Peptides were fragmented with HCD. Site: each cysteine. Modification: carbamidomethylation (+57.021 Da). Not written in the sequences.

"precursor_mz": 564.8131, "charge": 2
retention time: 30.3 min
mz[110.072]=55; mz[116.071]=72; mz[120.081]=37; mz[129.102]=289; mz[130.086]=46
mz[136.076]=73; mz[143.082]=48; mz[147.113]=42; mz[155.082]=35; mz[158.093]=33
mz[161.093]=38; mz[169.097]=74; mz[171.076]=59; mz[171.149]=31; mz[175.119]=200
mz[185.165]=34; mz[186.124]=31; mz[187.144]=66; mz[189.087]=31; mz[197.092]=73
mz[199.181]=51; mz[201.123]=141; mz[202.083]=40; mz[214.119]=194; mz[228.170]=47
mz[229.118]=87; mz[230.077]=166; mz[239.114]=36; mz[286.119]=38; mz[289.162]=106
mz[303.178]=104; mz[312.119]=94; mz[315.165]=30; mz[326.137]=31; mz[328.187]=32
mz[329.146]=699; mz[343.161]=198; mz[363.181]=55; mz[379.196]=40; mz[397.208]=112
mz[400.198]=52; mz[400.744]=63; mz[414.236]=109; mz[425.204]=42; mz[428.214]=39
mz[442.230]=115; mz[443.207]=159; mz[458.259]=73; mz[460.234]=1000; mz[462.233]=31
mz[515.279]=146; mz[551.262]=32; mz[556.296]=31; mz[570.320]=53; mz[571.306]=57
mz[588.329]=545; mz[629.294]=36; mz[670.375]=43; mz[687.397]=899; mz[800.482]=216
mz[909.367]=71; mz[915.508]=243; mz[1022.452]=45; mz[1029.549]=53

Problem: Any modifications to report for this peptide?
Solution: No, none to report.

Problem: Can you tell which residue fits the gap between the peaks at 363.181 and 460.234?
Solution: They sit 97.053 apart, and that matches proline (P) (residue mass 97.053).

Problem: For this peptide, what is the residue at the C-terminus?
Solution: Arginine, symbol R.

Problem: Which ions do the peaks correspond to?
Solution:
y(4)	460.23
y(6)	687.40
b(3)	329.15
y(5)	588.33
y(8)	915.51
y(7)	800.48
y(1)	175.12
NDI internal	343.16
b(2)	214.12
ND internal	230.08
y(4)-NH3	443.21
y(9) 2+	515.28
DI-CO internal	201.12
b(4)	442.23
a(4)	414.24
b(3)-NH3	312.12
DI internal	229.12
b(2)-NH3	197.09
y(8) 2+	458.26
y(7) 2+	400.74
y(5)-NH3	571.31
y(3)	363.18
y(9)	1029.55
VK internal	228.17
y(6)-NH3	670.38
b(4)-NH3	425.20
ND-CO internal	202.08
PG internal	155.08
y(1)-NH3	158.09
DIV internal	328.19
p-NH3 2+	556.30
a(2)	186.12

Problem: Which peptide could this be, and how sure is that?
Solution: VNDIVKPGMR
Confidence: almost certain, 99%

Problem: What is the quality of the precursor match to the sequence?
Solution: The theoretical m/z is 564.8133, which gives an error of -0.4 ppm.

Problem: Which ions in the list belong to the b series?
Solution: b2, b3 and b4.

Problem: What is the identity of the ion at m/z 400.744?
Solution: Peak at m/z 400.744, assigned y(7) 2+: the last 7 residues (IVKPGMR), charge 2+.

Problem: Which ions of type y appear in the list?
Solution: y1, y3, y4, y5, y6, y7, y8 and y9.